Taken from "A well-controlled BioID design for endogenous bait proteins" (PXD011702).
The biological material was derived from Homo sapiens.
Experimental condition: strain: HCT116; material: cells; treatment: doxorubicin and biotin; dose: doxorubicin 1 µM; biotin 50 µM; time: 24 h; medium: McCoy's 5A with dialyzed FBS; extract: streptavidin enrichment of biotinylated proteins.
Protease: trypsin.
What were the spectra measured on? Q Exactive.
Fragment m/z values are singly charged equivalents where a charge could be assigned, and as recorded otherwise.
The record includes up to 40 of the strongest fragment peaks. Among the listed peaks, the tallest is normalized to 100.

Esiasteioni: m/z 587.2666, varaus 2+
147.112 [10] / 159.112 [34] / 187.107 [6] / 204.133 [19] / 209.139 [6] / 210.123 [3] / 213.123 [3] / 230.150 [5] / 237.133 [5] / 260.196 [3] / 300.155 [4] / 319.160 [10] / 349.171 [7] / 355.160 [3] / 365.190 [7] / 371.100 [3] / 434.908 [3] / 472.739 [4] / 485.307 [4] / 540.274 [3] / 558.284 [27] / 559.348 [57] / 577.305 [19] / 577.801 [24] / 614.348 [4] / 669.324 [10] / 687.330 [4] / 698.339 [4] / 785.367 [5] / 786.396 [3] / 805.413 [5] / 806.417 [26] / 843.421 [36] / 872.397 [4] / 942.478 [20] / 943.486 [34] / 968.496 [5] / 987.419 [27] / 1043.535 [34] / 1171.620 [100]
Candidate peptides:
- SVDSSGETTYK (very high, 99%)
Mods: none
Chemical formula: C48H76N12O22
Precursor error: -0.9 ppm
Share of listed intensity explained: 15%
Organism: Homo sapiens
Interpreted peaks: 147.11 is y1 | 159.11 is a2 | 187.11 is b2 | 698.34 is y6 | 785.37 is y7 | 872.40 is y8 | 987.42 is y9